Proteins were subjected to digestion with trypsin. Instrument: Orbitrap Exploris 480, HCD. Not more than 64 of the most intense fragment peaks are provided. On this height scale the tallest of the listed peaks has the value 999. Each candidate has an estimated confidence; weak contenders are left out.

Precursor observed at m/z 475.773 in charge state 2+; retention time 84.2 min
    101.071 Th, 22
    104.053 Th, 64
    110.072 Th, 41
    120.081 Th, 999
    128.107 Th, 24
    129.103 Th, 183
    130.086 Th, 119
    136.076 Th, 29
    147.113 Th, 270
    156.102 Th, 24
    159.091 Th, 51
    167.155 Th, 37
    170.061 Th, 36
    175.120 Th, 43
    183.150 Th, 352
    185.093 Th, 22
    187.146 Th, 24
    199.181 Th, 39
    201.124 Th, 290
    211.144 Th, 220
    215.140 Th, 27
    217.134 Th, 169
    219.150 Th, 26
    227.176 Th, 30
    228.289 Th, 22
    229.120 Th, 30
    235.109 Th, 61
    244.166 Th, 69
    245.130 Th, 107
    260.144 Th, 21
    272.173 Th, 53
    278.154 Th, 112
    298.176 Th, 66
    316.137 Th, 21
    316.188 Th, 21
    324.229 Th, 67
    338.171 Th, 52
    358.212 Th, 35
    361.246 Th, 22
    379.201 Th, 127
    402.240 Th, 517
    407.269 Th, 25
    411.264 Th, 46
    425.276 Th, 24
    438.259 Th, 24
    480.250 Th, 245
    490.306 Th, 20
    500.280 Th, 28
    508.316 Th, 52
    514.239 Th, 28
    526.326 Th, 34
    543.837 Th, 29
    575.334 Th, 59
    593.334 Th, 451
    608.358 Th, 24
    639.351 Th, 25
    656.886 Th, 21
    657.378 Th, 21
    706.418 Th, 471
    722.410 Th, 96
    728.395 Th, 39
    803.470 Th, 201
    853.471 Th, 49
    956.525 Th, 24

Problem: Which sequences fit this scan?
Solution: FPLITTMK
How sure: 99%

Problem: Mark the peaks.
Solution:
- y1, 147.113
- y2, 278.154
- y3, 379.201
- y4, 480.250
- y5, 593.334
- y6, 706.418
- y7, 803.470
- y7++, 402.240
- b2, 245.130
- b3, 358.212
- y1-H2O, 129.103
- y1-NH3, 130.086
- y2-H2O, 260.144
- a2, 217.134
- int. PL-CO, 183.150
- int. IT-CO, 187.146
- int. LI-CO, 199.181
- int. PL, 211.144
- int. IT, 215.140
- int. LI, 227.176
- int. ITT-H2O, 298.176
- int. ITT, 316.188
- int. PLI, 324.229
- int. PLIT, 425.276
- int. PLITT, 526.326
- Imm-M, 104.053
- Imm-F, 120.081

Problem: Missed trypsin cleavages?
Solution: No missed sites.

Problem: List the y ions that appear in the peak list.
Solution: y1, y2, y3, y4, y5, y6 and y7.

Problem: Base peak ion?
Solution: What appears at m/z 120.081 is Imm-F, namely the immonium ion of phenylalanine.

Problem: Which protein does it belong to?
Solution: Chitinase (A0A8R2M1Y3), residues 908 to 915 (other genes whose proteins hold it: 1).